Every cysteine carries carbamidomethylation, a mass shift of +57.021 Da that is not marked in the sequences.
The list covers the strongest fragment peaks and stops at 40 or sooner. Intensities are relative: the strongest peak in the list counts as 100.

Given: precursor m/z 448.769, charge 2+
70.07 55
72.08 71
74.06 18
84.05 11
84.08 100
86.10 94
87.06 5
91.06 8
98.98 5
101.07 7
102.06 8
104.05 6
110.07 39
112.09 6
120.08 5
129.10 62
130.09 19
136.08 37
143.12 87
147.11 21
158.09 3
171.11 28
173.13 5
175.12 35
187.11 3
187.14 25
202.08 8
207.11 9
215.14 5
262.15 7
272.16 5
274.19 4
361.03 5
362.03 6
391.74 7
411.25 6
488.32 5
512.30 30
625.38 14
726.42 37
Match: AVTLTHVR
Certainty: secure
Molecular formula: C39H69N13O11
Calculated monoisotopic mass: 895.5240 Da
Intensity explained: 56%
Bonds covered: 6 of 7
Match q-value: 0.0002
Order not fixed by the main ion series: A1-V2
Peak identities: [(72.08, "V immonium"), (74.06, "T immonium"), (86.10, "L/I immonium"), (110.07, "H immonium"), (112.09, "R-NH3 immonium"), (143.12, "a2"), (158.09, "y1-NH3"), (171.11, "b2"), (175.12, "y1"), (187.14, "int(TL-CO)"), (215.14, "int(TL)"), (272.16, "b3"), (274.19, "y2"), (411.25, "y3"), (512.30, "y4"), (625.38, "y5"), (726.42, "y6")]

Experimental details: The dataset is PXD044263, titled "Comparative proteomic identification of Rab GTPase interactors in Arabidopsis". The sample comes from Arabidopsis thaliana. Digestion protease: trypsin. Spectra were acquired on Q Exactive.